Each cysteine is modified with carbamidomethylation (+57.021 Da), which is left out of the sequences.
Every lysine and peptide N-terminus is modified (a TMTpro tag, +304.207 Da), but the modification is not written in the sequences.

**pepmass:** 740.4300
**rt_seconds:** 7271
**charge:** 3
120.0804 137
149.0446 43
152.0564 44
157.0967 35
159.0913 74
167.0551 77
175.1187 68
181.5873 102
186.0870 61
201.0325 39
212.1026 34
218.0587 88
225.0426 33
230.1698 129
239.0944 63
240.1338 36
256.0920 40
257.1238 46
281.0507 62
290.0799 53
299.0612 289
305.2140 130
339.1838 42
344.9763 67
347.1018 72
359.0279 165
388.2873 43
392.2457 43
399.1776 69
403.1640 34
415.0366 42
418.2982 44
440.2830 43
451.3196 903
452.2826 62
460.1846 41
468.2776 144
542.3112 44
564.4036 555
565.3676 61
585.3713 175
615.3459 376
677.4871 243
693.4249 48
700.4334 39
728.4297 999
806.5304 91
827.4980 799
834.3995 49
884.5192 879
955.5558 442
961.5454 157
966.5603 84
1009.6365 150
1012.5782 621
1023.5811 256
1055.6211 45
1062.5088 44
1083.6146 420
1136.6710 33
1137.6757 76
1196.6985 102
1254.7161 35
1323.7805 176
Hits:
1. YFLVGAGAIGCELLK [very high]
Modified residues: only the fixed ones
Molecular formula: C91[13C]14H169N19[15N]4O26S
Monoisotopic mass: 2218.2681 Da
Error: +0.0 ppm
Matched intensity: 74%
Cleavages seen: 14 of 14
Precursor neutral mass: 2218.268 Da
Order not shown by the fragments: none
Annotated peaks: 451.32 -> y1; 564.40 -> y2; 677.49 -> y3; 806.53 -> y4; 966.56 -> y5; 1023.58 -> y6; 1136.67 -> y7; 468.28 -> b1; 615.35 -> b2; 728.43 -> b3; 827.50 -> b4; 884.52 -> b5; 955.56 -> b6; 1012.58 -> b7; 1083.61 -> b8; 1196.70 -> b9; 440.28 -> a1; 700.43 -> a3; 1055.62 -> a8; 157.10 -> internal VG; 186.09 -> internal GAG; 218.06 -> internal GC; 257.12 -> internal GAGA; 290.08 -> internal CE; 347.10 -> internal GCE; 403.16 -> internal CEL; 460.18 -> internal IGCE; 120.08 -> immonium F; 305.21 -> intact tag

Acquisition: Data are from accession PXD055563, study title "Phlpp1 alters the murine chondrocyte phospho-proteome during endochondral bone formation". Sample from Mus musculus. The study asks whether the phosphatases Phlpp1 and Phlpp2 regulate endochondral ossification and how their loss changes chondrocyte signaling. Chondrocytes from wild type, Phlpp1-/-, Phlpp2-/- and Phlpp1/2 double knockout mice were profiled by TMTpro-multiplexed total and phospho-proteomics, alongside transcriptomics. Recorded for this sample: material: chondrocytes; extract: phosphopeptide enriched (Fe-NTA); fraction: 10. Proteins were digested with trypsin. Tandem mass spectra were obtained on Orbitrap Fusion Lumos.